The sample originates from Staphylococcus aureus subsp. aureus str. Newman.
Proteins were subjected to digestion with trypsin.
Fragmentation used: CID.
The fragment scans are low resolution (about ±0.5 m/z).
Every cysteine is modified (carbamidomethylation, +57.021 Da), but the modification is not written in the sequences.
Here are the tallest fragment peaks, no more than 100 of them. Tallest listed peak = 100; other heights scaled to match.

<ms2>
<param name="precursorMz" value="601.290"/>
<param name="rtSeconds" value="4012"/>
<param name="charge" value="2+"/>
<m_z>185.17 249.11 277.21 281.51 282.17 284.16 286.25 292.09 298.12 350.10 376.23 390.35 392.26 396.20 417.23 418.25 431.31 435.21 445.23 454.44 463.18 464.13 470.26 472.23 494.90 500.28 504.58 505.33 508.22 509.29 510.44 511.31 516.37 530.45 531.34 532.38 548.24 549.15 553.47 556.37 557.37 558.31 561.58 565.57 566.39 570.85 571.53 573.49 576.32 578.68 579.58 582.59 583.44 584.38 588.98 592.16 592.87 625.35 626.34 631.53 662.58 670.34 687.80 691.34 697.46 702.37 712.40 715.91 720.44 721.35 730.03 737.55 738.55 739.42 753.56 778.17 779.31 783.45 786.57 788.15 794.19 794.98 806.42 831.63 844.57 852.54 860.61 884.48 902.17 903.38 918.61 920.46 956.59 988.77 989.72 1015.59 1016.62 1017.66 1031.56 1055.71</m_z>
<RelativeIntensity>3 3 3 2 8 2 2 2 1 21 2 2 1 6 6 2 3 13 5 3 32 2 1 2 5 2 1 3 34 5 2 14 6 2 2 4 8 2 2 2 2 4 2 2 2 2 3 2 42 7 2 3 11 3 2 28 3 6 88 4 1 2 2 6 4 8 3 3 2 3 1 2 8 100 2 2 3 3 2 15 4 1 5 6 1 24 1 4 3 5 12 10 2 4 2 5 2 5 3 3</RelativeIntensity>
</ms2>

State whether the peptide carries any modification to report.
Yes. Reportable: a heavy SILAC label on R10.

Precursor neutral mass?
Take the m/z, subtract 1.00728, multiply what remains by 2, and you get 1200.565 Da.

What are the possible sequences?
ADYLIDDNPR[Label:13C(6)15N(4)] (99%)

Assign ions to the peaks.
y1 at 185.17; y2 at 282.17; y3 at 396.20; y4 at 511.31; y5 at 626.34; y6 at 739.42; y7 at 852.54; y8 at 1015.59; y8++ at 508.22; b3 at 350.10; b4 at 463.18; b5 at 576.32; b6 at 691.34; b7 at 806.42; b8 at 920.46; y6-H2O at 721.35; b4-H2O at 445.23; b5-H2O at 558.31; b8-NH3 at 903.38; a4 at 435.21; a5 at 548.24; prec-H2O++ at 592.16; b4 isotope at 464.13; y8 isotope at 1016.62

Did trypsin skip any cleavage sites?
There are none.

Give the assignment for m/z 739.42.
m/z 739.42 = y6; the last 6 residues (IDDNPR), charge 1+.

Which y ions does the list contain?
y1, y2, y3, y4, y5, y6, y7 and y8.